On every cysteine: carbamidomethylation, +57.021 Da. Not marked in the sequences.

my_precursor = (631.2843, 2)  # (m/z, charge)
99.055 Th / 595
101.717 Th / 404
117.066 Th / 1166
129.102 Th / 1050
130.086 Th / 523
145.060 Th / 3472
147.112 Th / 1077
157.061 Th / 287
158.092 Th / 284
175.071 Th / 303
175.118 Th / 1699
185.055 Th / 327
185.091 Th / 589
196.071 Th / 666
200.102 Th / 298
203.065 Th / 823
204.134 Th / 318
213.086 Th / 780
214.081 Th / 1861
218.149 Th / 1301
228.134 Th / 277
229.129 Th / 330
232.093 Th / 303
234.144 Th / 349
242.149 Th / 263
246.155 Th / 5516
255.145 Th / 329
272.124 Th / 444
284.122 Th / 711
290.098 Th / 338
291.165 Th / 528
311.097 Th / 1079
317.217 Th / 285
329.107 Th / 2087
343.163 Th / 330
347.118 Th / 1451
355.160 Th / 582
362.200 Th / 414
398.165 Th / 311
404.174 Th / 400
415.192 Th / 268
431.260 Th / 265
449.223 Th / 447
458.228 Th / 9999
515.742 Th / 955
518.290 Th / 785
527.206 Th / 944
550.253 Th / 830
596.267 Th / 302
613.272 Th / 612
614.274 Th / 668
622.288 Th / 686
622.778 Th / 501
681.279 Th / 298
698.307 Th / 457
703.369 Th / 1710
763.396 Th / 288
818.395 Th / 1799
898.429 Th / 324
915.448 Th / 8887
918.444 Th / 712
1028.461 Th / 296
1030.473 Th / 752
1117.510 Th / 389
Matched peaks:
  147.112 y1 +K
  218.149 y2 +A
  317.217 y3 +V
  431.260 y4 +N
  518.290 y5 +S
  703.369 y7 +AN
  818.395 y8 +D
  915.448 y9 +P
  458.228 y9^2
  1030.473 y10 +D
  515.742 y10^2
  1117.510 y11 +S
  145.060 b2 +GS
  232.093 b3 +S
  347.118 b4 +D
  129.102 y1-18
  130.086 y1-17
  898.429 y9-17
  449.223 y9-18^2
  550.253 y11-18^2
  214.081 b3-18
  329.107 b4-18
  117.066 a2
  157.061 int. SS-18
  175.071 int. SS
  185.055 int. SD-18
  185.091 int. DP-28
  203.065 int. SD
  213.086 int. DP
  284.122 int. PDA
  290.098 int. SSD
  398.165 int. PDAN
  415.192 int. NSNV
Possible sequences: {"GSSDPDANSNVAK": "very high, 99%"}
PTMs: none
Monoisotopic mass: 1260.5582 Da
Mass error: -3.3 ppm
Explained intensity: 69%
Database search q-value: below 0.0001
Order not shown by the fragments: G1-S2, A7-N8

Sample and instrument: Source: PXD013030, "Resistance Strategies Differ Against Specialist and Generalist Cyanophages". Sample conditions: organism: Synechococcus; treatment: cyanophage infection. Peptides were generated by digestion with trypsin. How were the spectra acquired? On Q Exactive, using HCD.